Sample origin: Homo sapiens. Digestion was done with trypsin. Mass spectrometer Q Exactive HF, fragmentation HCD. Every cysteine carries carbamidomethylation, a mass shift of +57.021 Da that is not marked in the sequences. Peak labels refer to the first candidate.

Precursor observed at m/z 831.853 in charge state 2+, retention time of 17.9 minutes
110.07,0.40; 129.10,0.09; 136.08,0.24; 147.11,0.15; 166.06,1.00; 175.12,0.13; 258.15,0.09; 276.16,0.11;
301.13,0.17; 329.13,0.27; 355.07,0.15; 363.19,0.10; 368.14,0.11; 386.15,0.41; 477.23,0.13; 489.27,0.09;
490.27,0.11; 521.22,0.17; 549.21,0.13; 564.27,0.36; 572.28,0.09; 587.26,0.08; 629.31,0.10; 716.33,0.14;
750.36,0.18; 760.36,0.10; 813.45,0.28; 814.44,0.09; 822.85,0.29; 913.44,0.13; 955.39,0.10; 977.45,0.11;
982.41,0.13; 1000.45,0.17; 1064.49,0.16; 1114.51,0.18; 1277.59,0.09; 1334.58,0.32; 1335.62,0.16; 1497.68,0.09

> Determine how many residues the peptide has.
14 residues in total.

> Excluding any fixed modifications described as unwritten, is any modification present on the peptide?
Yes, report formylation on the N-terminus.

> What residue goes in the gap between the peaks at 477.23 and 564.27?
The spacing comes out at 87.04. That corresponds to serine (S), residue mass 87.03.

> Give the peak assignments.
110.07: imm. H, 129.10: y1-H2O, 136.08: imm. Y, 147.11: y1, 166.06: b1, 258.15: y2-H2O, 276.16: y2, 301.13: a2, 329.13: b2, 363.19: y3, 368.14: b3-H2O, 386.15: b3, 477.23: y4, 521.22: a4, 549.21: b4, 564.27: y5, 750.36: y7, 822.85: p-H2O 2+, 913.44: y8, 1000.45: y9, 1114.51: y10, 1277.59: y11, 1334.58: y12, 1497.68: y13

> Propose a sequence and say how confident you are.
1) (fo)-HYGYNSYSVSNSEK 90%

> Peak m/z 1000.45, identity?
For m/z 1000.45, the assignment is y9: the last 9 residues (SYSVSNSEK), charge 1+.